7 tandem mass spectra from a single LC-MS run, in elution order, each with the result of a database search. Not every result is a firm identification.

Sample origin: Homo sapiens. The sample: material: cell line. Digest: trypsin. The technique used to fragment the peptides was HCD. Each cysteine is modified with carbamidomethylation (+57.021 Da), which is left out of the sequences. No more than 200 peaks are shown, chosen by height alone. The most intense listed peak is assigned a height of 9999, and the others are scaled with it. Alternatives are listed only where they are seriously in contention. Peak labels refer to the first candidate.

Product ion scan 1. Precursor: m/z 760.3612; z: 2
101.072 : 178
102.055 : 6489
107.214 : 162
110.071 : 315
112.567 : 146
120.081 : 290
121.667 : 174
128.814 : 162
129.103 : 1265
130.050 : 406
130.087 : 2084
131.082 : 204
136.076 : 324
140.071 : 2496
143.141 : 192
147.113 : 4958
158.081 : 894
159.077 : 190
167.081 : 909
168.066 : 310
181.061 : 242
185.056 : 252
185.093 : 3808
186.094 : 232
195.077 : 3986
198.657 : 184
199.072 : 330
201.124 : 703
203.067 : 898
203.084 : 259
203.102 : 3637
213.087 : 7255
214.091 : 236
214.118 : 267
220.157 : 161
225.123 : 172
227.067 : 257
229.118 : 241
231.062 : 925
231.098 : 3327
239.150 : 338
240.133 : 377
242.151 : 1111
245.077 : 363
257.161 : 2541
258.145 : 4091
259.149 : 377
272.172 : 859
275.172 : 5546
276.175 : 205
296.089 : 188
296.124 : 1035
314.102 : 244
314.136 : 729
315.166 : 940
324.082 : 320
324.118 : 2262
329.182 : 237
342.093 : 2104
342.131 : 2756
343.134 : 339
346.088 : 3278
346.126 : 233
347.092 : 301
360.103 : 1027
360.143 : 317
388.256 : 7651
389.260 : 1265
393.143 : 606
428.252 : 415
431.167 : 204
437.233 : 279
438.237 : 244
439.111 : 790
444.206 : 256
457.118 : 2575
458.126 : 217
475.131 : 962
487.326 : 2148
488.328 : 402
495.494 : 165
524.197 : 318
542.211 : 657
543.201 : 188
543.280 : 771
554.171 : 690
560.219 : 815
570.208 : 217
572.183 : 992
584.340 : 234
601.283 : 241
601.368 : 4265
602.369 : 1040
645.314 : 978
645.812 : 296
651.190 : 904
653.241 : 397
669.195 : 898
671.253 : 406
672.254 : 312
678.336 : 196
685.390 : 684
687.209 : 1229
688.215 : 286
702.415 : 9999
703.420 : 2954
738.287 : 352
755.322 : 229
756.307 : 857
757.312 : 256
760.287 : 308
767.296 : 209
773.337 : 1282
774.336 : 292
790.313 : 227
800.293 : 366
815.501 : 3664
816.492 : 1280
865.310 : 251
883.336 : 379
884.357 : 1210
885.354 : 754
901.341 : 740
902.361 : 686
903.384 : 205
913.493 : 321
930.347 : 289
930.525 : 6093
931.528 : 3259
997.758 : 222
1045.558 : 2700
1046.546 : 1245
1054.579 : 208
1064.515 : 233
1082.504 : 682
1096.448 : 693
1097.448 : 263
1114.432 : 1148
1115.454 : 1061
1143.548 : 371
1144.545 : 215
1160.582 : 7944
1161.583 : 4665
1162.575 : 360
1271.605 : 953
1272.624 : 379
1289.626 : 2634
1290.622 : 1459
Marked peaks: 147.113 is y1 +K, 275.172 is y2 +Q, 388.256 is y3 +I, 487.326 is y4 +V, 601.368 is y5 +N, 702.415 is y6 +T, 815.501 is y7 +L, 930.525 is y8 +D, 1045.558 is y9 +D, 1160.582 is y10 +N[Deamidated], 1289.626 is y11 +E, 645.314 is y11++, 231.098 is b2 +ET, 360.143 is b3 +E, 129.103 is y1-H2O, 130.087 is y1-NH3, 257.161 is y2-H2O, 258.145 is y2-NH3, 584.340 is y5-NH3, 685.390 is y6-NH3, 913.493 is y8-NH3, 1143.548 is y10-NH3, 1271.605 is y11-H2O, 213.087 is b2-H2O, 342.131 is b3-H2O, 572.183 is b5-H2O, 687.209 is b6-H2O, 800.293 is b7-H2O, 901.341 is b8-H2O, 102.055 is a1, 203.102 is a2, 201.124 is internal DL-CO, 203.067 is internal N[Deamidated]D-CO, 214.118 is internal NV, 227.067 is internal EN[Deamidated]-H2O, 229.118 is internal DL, 231.062 is internal N[Deamidated]D, 242.151 is internal IQ, 245.077 is internal EN[Deamidated], 315.166 is internal TNV, 329.182 is internal LTN, 342.093 is internal EN[Deamidated]D-H2O, 346.088 is internal N[Deamidated]DD, 346.126 is internal TEN[Deamidated], 360.103 is internal EN[Deamidated]D, 428.252 is internal LTNV, 475.131 is internal EN[Deamidated]DD, 101.072 is imm(Q), 214.091 is b2-H2O iso1, 259.149 is y2-NH3 iso1, 276.175 is y2 iso1, 343.134 is b3-H2O iso1, 347.092 is internal N[Deamidated]DD iso1, 389.260 is y3 iso1, 488.328 is y4 iso1, 602.369 is y5 iso1, 645.812 is y11++ iso1, 688.215 is b6-H2O iso1, 703.420 is y6 iso1, 931.528 is y8 iso1, 1144.545 is y10-NH3 iso1, 1161.583 is y10 iso1, 1290.622 is y11 iso1
Putative peptide: ETEN[Deamidated]DDLTNVIQK (confidence 99%)
PTMs: deamidation on N4
Precursor mass error: +1.9 ppm
Explained intensity: 72%
Observed mass: 1518.708 Da
Residues whose order the peaks leave open: E1-T2

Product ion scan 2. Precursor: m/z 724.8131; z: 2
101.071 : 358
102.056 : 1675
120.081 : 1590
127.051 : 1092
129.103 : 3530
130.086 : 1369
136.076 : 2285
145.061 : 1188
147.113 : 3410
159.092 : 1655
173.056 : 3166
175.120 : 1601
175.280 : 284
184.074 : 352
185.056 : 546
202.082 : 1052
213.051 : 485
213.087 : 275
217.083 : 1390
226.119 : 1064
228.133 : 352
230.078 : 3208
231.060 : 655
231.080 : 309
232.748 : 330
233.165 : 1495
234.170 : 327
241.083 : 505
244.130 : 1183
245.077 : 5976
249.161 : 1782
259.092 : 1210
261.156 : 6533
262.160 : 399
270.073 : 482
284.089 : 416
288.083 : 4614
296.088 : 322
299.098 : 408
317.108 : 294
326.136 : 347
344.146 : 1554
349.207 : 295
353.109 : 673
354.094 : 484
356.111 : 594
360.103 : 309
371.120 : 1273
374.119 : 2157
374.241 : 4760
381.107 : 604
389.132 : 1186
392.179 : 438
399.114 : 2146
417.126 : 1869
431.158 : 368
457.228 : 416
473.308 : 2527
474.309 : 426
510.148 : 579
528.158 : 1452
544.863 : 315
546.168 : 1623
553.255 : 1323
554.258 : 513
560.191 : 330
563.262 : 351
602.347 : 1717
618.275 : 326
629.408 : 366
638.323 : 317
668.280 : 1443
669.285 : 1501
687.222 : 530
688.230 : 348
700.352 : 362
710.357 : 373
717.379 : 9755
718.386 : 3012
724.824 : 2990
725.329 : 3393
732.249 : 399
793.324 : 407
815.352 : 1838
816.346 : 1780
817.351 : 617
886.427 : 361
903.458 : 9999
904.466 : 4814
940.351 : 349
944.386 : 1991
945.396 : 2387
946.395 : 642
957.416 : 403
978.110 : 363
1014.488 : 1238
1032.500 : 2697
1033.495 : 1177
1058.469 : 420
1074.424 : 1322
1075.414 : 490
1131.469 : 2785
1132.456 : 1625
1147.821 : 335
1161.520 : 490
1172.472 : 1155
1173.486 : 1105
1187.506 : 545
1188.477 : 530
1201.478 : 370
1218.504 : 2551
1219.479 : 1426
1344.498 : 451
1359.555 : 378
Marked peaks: 147.113 is y1 +K, 261.156 is y2 +N, 374.241 is y3 +L, 473.308 is y4 +V, 602.347 is y5 +E, 717.379 is y6 +N[Deamidated], 903.458 is y7 +W, 1032.500 is y8 +E, 173.056 is b2 +GD, 288.083 is b3 +D, 417.126 is b4 +E, 546.168 is b5 +E, 732.249 is b6 +W, 1188.477 is b10, 129.103 is y1-H2O, 130.086 is y1-NH3, 244.130 is y2-NH3, 700.352 is y6-NH3, 886.427 is y7-NH3, 1014.488 is y8-H2O, 270.073 is b3-H2O, 399.114 is b4-H2O, 528.158 is b5-H2O, 145.061 is a2, 389.132 is a4, 217.083 is internal DE-CO, 228.133 is internal LN, 231.060 is internal DD, 241.083 is internal EE-H2O, 245.077 is internal DE, 259.092 is internal EE, 326.136 is internal N[Deamidated]EV-H2O, 344.146 is internal N[Deamidated]EV, 356.111 is internal DEE-H2O, 360.103 is internal DDE, 374.119 is internal DEE, 431.158 is internal EWN[Deamidated], 457.228 is internal N[Deamidated]EVL, 102.056 is imm(E), 159.092 is imm(W), 262.160 is y2 iso1, 474.309 is y4 iso1, 718.386 is y6 iso1, 904.466 is y7 iso1, 1033.495 is y8 iso1
Putative peptide: GDDEEWN[Deamidated]EVLNK (confidence 99%)
PTMs: deamidation on N7
Precursor mass error: +0.9 ppm
Explained intensity: 60%
Observed mass: 1447.612 Da
Residues whose order the peaks leave open: G1-D2

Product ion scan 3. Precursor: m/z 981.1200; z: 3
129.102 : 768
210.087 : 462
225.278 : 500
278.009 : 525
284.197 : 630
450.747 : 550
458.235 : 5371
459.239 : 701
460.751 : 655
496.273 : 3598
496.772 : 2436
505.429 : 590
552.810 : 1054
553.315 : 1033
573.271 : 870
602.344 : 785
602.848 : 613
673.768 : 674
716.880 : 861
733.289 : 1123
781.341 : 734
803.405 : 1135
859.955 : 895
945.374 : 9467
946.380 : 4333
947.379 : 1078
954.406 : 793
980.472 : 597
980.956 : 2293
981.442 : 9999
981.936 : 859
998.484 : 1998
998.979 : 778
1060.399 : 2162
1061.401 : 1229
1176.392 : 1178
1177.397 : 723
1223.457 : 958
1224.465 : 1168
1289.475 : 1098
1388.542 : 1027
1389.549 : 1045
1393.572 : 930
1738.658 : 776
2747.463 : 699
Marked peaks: 458.235 is y4, 573.271 is y5 +D, 733.289 is y6 +C, 945.374 is y8 +PD, 1060.399 is y9 +D, 1223.457 is y10 +Y, 1393.572 is y12 +GL, 460.751 is b8++, 496.273 is b9++ +A, 552.810 is b10++ +L, 602.344 is b11++ +V, 716.880 is b13++ +DN, 998.484 is b18++, 284.197 is internal ALV, 459.239 is y4 iso1, 496.772 is b9++ iso1, 553.315 is b10++ iso1, 602.848 is b11++ iso1, 946.380 is y8 iso1, 947.379 is y8 iso2, 998.979 is b18++ iso1, 1061.401 is y9 iso1, 1224.465 is y10 iso1
Putative peptide: TLVRPSEHALVDNDGLYDPDCDPEGR via the M+1 peak (confidence 90%)
PTMs: only the fixed ones
Explained intensity: 61%
Observed mass: 2940.338 Da (M+1 peak)
Residues whose order the peaks leave open: T1-H8, D12-N13, G15-L16, P19-D20, P23-R26

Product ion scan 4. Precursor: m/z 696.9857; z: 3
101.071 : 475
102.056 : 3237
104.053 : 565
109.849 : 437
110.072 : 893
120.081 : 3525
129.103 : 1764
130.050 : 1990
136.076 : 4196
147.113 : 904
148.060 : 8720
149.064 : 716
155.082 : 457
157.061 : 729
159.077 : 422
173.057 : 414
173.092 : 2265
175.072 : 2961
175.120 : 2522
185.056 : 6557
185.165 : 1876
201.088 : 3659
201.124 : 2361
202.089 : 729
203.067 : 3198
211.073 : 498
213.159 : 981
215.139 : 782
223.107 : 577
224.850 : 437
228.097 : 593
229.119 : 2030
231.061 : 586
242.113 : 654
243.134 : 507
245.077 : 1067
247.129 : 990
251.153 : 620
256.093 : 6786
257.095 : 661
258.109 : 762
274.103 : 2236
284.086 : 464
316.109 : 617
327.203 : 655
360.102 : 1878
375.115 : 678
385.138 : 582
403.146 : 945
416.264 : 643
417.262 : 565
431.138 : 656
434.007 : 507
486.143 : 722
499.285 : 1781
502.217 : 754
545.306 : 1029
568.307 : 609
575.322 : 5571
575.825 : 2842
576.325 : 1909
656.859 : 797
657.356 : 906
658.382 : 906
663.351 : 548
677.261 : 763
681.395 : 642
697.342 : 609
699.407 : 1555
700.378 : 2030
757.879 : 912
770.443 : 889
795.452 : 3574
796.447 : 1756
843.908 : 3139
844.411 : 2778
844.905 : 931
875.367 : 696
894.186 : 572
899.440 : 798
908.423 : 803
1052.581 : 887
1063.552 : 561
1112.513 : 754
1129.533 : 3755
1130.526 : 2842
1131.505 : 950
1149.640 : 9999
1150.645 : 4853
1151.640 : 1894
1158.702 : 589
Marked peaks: 175.120 is y1 +R, 416.264 is y3 +LQ, 545.306 is y4 +E, 658.382 is y5 +L, 795.452 is y6 +H, 1052.581 is y9 +SGI, 1149.640 is y10 +P, 575.322 is y10++, 656.859 is y11++ +Y, 700.378 is y12++ +S, 757.879 is y13++ +D, 843.908 is y15++ +GN[Deamidated], 908.423 is y16++ +E, 203.067 is b2 +DS, 274.103 is b3 +A, 403.146 is b4 +E, 899.440 is y16-H2O++, 185.056 is b2-H2O, 256.093 is b3-H2O, 385.138 is b4-H2O, 175.072 is a2, 159.077 is internal SA, 173.057 is internal GN[Deamidated], 173.092 is internal AE-CO, 201.088 is internal AE, 215.139 is internal LE-CO, 231.061 is internal N[Deamidated]D, 242.113 is internal PSG, 243.134 is internal LE, 251.153 is internal IH, 258.109 is internal AEG, 375.115 is internal GN[Deamidated]DS, 101.071 is imm(Q), 102.056 is imm(E), 110.072 is imm(H), 136.076 is imm(Y), 202.089 is internal AE iso1, 257.095 is b3-H2O iso1, 575.825 is y10++ iso1, 576.325 is y10++ iso2, 657.356 is y11++ iso1, 844.411 is y15++ iso1, 844.905 is y15++ iso2, 1150.645 is y10 iso1, 1151.640 is y10 iso2
Putative peptide: DSAEGN[Deamidated]DSYPSGIHLELQR (confidence 99%)
PTMs: deamidation on N6
Precursor mass error: -2.1 ppm
Explained intensity: 62%
Observed mass: 2087.935 Da
Residues whose order the peaks leave open: D1-S2, G5-N6, S11-I13, L17-Q18

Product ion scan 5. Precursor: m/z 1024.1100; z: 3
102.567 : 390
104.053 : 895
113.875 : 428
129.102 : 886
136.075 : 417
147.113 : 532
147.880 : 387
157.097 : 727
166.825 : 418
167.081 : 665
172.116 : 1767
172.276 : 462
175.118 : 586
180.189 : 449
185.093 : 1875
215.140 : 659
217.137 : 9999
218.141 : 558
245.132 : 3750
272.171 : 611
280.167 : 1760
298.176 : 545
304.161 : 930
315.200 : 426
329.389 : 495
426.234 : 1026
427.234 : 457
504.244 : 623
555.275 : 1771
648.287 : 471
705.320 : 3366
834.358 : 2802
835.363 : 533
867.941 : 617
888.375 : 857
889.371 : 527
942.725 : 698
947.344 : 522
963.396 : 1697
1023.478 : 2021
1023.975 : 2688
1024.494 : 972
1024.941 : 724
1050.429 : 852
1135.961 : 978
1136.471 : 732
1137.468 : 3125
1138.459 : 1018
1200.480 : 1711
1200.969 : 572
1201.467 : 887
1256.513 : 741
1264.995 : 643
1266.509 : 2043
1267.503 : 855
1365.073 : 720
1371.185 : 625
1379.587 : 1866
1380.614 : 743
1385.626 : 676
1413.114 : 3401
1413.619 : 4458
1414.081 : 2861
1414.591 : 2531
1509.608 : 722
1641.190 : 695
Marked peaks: 175.118 is y1 +R, 304.161 is y2 +E, 504.244 is y4 +AE, 648.287 is y6 +GS, 705.320 is y7 +G, 834.358 is y8 +E, 963.396 is y9 +E, 1050.429 is y10 +S, 1137.468 is y11 +S, 1266.509 is y12 +E, 1379.587 is y13 +L, 1135.961 is y21++, 1200.480 is y22++ +E, 1413.114 is y26++, 245.132 is b2 +ML, 217.137 is a2, 157.097 is internal PS-CO, 167.081 is internal PS-H2O, 185.093 is internal PS, 280.167 is internal LPS-H2O, 298.176 is internal LPS, 426.234 is internal PSLQ, 555.275 is internal PSLQE, 104.053 is imm(M), 218.141 is a2 iso1, 427.234 is internal PSLQ iso1, 835.363 is y8 iso1, 1136.471 is y21++ iso1, 1267.503 is y12 iso1, 1413.619 is y26++ iso1
Putative peptide: MLPSLQESMDGDEKELESSEEGGSAEER via the M+1 peak (confidence 75%) / MLPSLQ[Deamidated]ESMDGDEKELESSEEGGSAEER (confidence 15%)
The extra dalton could be deamidation or an isotope peak.
Observed mass: 3069.308 Da (M+1 peak)

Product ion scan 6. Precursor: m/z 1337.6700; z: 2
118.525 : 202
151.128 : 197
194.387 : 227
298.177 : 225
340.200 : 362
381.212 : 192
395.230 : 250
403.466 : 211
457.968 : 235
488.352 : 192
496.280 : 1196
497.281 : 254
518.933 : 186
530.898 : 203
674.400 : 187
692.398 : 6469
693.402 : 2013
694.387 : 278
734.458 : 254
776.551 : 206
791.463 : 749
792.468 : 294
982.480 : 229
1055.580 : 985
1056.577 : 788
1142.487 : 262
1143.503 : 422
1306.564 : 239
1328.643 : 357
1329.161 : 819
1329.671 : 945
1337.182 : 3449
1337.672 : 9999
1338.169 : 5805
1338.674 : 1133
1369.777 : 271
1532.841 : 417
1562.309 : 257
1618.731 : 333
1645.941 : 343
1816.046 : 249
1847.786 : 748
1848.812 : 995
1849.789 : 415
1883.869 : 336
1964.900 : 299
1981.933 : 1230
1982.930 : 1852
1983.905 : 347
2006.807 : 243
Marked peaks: 395.230 is y3 +TFK, 496.280 is y4 +T, 692.398 is y6 +PV, 791.463 is y7 +V, 1055.580 is y9 +TY, 1143.503 is b10, 1306.564 is b11 +Y, 1883.869 is b16, 1982.930 is b17 +V, 674.400 is y6-H2O, 1964.900 is b17-H2O, 1328.643 is p-H2O++, 1329.161 is p-NH3++, 1337.672 is p++, 298.177 is internal PVT, 340.200 is internal PNK, 497.281 is y4 iso1, 693.402 is y6 iso1, 792.468 is y7 iso1, 1056.577 is y9 iso1, 1329.671 is p-NH3++ iso1, 1338.169 is p++ iso1, 1338.674 is p++ iso2
Putative peptide: N[Deamidated]EDEDSPNKLYTLVTYVPVTTFK (confidence 45%) / NEDEDSPN[Deamidated]KLYTLVTYVPVTTFK (confidence 30%) / NEDEDSPNKLYTLVTYVPVTTFK via the M+1 peak (confidence 15%)
Observed mass: 2673.325 Da

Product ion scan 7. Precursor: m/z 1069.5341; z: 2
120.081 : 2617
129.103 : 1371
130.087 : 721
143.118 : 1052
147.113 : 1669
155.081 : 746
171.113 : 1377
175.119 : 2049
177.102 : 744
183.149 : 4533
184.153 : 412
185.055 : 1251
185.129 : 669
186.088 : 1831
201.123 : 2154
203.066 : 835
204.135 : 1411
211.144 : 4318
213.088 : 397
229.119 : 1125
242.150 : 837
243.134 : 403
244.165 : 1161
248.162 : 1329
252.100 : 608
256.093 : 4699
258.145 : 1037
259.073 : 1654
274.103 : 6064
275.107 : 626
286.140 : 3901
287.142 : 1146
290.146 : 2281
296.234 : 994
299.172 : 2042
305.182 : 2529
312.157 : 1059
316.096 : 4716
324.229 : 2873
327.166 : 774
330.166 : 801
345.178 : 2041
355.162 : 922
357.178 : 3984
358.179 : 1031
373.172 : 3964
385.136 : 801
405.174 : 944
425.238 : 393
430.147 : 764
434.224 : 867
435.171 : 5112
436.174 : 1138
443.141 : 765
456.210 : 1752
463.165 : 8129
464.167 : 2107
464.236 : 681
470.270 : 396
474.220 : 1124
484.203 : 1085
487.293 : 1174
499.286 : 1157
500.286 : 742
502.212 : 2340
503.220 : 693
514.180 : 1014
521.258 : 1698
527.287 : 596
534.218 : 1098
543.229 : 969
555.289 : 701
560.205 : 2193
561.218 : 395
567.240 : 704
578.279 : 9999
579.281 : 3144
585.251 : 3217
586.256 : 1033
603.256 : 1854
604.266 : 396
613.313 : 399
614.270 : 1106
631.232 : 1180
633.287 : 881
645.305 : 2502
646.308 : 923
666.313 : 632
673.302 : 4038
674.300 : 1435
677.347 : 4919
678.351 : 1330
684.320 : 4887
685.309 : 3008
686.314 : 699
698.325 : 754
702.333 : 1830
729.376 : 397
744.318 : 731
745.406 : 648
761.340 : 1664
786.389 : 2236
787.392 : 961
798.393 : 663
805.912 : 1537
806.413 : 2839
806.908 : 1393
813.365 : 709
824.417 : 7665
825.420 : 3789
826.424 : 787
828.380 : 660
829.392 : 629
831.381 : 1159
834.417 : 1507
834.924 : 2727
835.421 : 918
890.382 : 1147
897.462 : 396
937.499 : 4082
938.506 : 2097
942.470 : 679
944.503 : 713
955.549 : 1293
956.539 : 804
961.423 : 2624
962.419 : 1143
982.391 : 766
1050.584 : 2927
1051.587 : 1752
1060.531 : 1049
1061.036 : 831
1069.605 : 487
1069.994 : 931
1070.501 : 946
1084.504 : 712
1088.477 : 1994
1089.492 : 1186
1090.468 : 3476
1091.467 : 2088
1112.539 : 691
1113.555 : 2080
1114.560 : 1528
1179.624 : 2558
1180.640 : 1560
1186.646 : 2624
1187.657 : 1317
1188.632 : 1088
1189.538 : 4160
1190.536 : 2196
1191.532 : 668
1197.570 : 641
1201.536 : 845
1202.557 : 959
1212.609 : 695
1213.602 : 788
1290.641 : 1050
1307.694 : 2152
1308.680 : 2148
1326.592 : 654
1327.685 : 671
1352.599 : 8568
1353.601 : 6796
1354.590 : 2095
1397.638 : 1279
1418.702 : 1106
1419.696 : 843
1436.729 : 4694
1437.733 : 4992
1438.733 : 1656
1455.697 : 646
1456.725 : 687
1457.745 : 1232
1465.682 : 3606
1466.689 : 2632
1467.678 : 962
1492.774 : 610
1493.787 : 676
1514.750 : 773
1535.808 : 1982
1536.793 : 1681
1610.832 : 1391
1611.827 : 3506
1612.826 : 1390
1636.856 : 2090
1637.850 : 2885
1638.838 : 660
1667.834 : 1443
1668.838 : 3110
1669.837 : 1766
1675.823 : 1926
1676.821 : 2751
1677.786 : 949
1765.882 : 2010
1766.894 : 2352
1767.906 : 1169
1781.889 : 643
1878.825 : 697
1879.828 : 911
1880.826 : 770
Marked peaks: 147.113 is y1 +K, 204.135 is y2 +G, 305.182 is y3 +T, 434.224 is y4 +E, 521.258 is y5 +S, 578.279 is y6 +G, 677.347 is y7 +V, 824.417 is y8 +F, 937.499 is y9 +L, 1050.584 is y10 +L, 1179.624 is y11 +E, 1307.694 is y12 +Q, 1436.729 is y13 +E, 1535.808 is y14 +V, 1636.856 is y15 +T, 1765.882 is y16 +E, 203.066 is b2 +N[Deamidated]S, 274.103 is b3 +A, 373.172 is b4 +V, 502.212 is b5 +E, 702.333 is b7 +TV, 831.381 is b8 +E, 1088.477 is b10 +QE, 129.103 is y1-H2O, 130.087 is y1-NH3, 806.413 is y8-H2O, 185.055 is b2-H2O, 256.093 is b3-H2O, 355.162 is b4-H2O, 484.203 is b5-H2O, 585.251 is b6-H2O, 684.320 is b7-H2O, 685.309 is b7-NH3, 813.365 is b8-H2O, 345.178 is a4, 474.220 is a5, 1060.531 is p-H2O++, 258.145 is internal SAV, 312.157 is internal VET-H2O, 330.166 is internal VET, 357.178 is internal VEQ, 120.081 is imm(F), 275.107 is b3 iso1, 358.179 is internal VEQ iso1, 503.220 is b5 iso1, 579.281 is y6 iso1, 586.256 is b6-H2O iso1, 678.351 is y7 iso1, 686.314 is b7-NH3 iso1, 825.420 is y8 iso1, 826.424 is y8 iso2, 938.506 is y9 iso1, 1051.587 is y10 iso1, 1061.036 is p-H2O++ iso1, 1437.733 is y13 iso1, 1438.733 is y13 iso2, 1637.850 is y15 iso1, 1766.894 is y16 iso1, 1767.906 is y16 iso2
Putative peptide: N[Deamidated]SAVETVEQELLFVGSETGK (confidence 99%)
PTMs: deamidation on N1
Precursor mass error: +5.1 ppm
Explained intensity: 40%
Observed mass: 2137.054 Da
Residues whose order the peaks leave open: N1-S2